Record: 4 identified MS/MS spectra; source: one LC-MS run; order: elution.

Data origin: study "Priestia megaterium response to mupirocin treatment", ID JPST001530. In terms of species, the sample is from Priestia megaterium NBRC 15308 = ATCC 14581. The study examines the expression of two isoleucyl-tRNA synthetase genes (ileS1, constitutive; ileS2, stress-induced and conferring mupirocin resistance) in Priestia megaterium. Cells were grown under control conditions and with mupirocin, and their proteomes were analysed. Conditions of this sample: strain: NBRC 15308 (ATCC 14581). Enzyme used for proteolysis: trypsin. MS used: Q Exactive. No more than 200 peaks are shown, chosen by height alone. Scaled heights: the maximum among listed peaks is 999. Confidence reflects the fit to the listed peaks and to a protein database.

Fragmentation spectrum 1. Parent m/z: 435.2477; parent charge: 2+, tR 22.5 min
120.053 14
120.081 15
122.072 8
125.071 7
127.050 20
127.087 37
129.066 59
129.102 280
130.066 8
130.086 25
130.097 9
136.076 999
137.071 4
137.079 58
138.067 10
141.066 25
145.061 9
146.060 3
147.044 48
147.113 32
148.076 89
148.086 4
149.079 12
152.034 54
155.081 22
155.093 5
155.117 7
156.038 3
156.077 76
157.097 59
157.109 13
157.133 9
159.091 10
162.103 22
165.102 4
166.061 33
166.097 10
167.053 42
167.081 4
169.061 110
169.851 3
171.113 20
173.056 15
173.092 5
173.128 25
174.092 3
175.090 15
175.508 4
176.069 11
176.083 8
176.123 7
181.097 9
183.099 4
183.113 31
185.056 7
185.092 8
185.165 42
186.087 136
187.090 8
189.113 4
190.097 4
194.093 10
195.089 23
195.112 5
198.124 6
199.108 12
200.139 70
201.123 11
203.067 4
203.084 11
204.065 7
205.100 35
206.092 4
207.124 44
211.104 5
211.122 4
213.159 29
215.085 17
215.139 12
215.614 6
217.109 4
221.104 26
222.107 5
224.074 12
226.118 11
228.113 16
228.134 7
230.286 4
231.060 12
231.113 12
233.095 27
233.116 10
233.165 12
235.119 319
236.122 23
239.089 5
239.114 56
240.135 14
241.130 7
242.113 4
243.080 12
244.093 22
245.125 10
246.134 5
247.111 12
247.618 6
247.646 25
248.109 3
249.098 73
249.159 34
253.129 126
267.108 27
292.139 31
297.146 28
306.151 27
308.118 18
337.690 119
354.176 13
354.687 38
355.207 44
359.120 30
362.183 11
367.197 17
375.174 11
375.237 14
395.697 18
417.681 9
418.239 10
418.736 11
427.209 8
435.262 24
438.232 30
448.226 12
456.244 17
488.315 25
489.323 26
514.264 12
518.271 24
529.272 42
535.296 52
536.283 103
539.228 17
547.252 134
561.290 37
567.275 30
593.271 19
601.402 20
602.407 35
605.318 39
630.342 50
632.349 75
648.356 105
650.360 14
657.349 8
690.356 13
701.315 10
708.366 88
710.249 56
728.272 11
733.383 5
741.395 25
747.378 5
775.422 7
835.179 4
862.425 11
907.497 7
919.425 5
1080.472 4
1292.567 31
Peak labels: 147.113 (y1), 367.197 (y3), 514.264 (y4), 741.395 (y6), 129.102 (y1-H2O), 130.086 (y1-NH3), 226.118 (b2-NH3), 120.081 (F immonium), 136.076 (Y immonium), 137.079 (Y immonium isotope)
Ranked matches:
#1 KNLFGYK 0.90
Mass error: +0.2 ppm
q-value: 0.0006
Residues the ladder does not order: N2-L3, G5-Y6

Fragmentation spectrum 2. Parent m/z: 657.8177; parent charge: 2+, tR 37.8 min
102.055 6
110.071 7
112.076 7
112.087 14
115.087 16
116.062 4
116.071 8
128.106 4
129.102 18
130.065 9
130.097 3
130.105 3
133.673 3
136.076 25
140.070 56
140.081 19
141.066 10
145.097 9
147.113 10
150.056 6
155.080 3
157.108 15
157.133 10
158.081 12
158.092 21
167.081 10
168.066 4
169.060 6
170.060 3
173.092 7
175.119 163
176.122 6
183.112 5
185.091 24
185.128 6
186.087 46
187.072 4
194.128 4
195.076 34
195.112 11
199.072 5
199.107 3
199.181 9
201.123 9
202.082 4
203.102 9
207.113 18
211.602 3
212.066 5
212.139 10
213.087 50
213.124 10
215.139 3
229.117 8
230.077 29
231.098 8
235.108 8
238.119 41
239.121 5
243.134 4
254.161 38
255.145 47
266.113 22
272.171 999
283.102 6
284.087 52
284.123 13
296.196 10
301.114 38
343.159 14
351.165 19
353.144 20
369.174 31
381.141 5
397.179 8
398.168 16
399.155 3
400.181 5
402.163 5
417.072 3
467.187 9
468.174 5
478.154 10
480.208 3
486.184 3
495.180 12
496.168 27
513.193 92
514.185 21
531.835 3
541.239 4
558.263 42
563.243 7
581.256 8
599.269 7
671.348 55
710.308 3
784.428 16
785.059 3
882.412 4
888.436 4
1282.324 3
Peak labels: 175.119 (y1), 272.171 (y2), 558.263 (y5), 671.348 (y6), 784.428 (y7), 231.098 (b2), 157.108 (y1-H2O), 158.092 (y1-NH3), 254.161 (y2-H2O), 255.145 (y2-NH3), 541.239 (y5-NH3), 213.087 (b2-H2O), 284.123 (b3-H2O), 398.168 (b4-H2O), 399.155 (b4-NH3), 513.193 (b5-H2O), 102.055 (a1), 203.102 (a2), 145.097 (internal-TA-CO), 155.080 (internal-TA-H2O), 173.092 (internal-TA), 186.087 (internal-AN), 201.123 (internal-DI-CO), 202.082 (internal-ND-CO), 229.117 (internal-DI), 230.077 (internal-ND), 301.114 (internal-AND), 343.159 (internal-NDI), 400.181 (internal-LGND), 402.163 (internal-TAND), 112.087 (R-NH3 immonium), 176.122 (y1 isotope)
Ranked matches:
#1 ETANDILGNDPR 0.90
Mass error: -0.2 ppm
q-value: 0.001
Residues the ladder does not order: E1-T2, A3-D5, G8-D10

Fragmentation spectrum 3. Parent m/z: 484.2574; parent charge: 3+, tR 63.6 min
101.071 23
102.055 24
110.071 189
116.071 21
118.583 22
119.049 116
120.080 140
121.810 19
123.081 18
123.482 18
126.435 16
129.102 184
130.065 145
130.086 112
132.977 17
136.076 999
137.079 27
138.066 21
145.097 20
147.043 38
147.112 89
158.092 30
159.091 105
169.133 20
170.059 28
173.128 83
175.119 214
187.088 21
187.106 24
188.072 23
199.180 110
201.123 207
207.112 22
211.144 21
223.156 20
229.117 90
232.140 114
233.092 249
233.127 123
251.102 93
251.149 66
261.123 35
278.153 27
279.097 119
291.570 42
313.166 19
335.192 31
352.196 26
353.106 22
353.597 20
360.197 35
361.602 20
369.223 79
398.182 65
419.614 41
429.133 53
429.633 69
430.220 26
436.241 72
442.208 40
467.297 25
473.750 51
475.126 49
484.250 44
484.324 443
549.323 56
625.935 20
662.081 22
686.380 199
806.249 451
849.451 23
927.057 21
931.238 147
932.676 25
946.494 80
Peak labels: 147.112 (y1), 335.192 (y3), 436.241 (y4), 549.323 (y5), 686.380 (y6), 849.451 (y7), 946.494 (y8), 473.750 (y8(2+)), 279.097 (b2), 129.102 (y1-H2O), 130.086 (y1-NH3), 116.071 (y2-NH3(2+)), 159.091 (y3-H2O(2+)), 251.102 (a2), 352.196 (internal-HLT), 398.182 (internal-PYH), 110.071 (H immonium), 136.076 (Y immonium), 137.079 (Y immonium isotope)
Ranked matches:
#1 YDLLPYHLTSTK 0.99
Mass error: -0.0 ppm
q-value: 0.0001
Residues the ladder does not order: Y1-D2, S10-T11

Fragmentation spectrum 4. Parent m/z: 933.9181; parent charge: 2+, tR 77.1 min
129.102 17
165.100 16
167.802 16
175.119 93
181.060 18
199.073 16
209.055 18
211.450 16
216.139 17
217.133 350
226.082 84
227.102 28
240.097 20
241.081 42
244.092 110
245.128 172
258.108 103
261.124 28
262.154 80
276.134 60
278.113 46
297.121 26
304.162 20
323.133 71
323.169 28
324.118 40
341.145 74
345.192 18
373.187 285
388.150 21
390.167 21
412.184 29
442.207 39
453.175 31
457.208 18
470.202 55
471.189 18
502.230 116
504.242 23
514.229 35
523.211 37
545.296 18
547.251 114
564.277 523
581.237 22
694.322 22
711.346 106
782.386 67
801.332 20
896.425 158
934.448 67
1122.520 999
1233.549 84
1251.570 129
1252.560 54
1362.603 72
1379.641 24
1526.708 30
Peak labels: 175.119 (y1), 304.162 (y2), 564.277 (y4), 711.346 (y5), 782.386 (y6), 896.425 (y7), 1122.520 (y9), 1251.570 (y10), 244.092 (b2), 341.145 (b3), 547.251 (y4-NH3), 694.322 (y5-NH3), 1233.549 (y10-H2O), 1362.603 (y11-NH3), 226.082 (b2-H2O), 323.133 (b3-H2O), 324.118 (b3-NH3), 470.202 (b4-H2O), 471.189 (b4-NH3), 217.133 (internal-PF-CO), 227.102 (internal-EP), 240.097 (internal-QE-H2O), 245.128 (internal-PF), 258.108 (internal-QE), 261.124 (internal-PY), 276.134 (internal-FQ), 373.187 (internal-PFQ), 390.167 (internal-PYE), 412.184 (internal-PENA), 502.230 (internal-PFQE)
Ranked matches:
#1 ENPFQEPENAFPYER 0.99
Mass error: -0.2 ppm
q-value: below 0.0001
Residues the ladder does not order: E1-N2, F4-Q5, P7-E8, P12-Y13